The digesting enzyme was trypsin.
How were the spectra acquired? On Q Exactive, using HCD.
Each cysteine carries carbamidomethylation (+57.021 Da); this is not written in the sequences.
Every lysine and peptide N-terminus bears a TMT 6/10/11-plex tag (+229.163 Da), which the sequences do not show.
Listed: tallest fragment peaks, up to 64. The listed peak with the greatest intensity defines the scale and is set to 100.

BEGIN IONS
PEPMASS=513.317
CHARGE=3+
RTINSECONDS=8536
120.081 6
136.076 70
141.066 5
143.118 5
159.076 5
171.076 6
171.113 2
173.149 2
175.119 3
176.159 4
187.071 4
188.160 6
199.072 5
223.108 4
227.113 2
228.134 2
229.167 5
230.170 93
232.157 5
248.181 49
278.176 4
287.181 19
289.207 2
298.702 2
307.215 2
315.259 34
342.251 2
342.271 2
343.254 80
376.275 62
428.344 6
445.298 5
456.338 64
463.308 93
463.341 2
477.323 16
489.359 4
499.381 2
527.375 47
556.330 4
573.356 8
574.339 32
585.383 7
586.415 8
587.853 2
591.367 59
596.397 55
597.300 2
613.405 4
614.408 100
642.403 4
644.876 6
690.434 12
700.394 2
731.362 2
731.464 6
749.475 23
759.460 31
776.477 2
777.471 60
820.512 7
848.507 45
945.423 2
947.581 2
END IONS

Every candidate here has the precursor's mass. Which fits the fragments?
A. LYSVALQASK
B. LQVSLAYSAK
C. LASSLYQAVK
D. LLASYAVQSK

LLASYAVQSK, option D. How many b and y ions does each candidate match? 4 for A, 2 for B, 2 for C and 12 for D.

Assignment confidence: high
Interpreted peaks: imm(Y) = 136.076, int AS-H2O = 141.066, int AV-CO = 143.118, int AS = 159.076, int AV = 171.113, int VQ = 228.134, cleaved tag = 230.170, y2²⁺ = 232.157, y3-H2O²⁺ = 287.181, a1 = 315.259, b1 = 343.254, y1 = 376.275, a2 = 428.344, y2-H2O = 445.298, b2 = 456.338, y2 = 463.308, a3 = 499.381, b3 = 527.375, y3-H2O = 573.356, y3-NH3 = 574.339, a4 = 586.415, y3 = 591.367, b4-H2O = 596.397, b4 = 614.408, y4 = 690.434, a5 = 749.475, b5-H2O = 759.460, b5 = 777.471, a6 = 820.512, b6 = 848.507, b7 = 947.581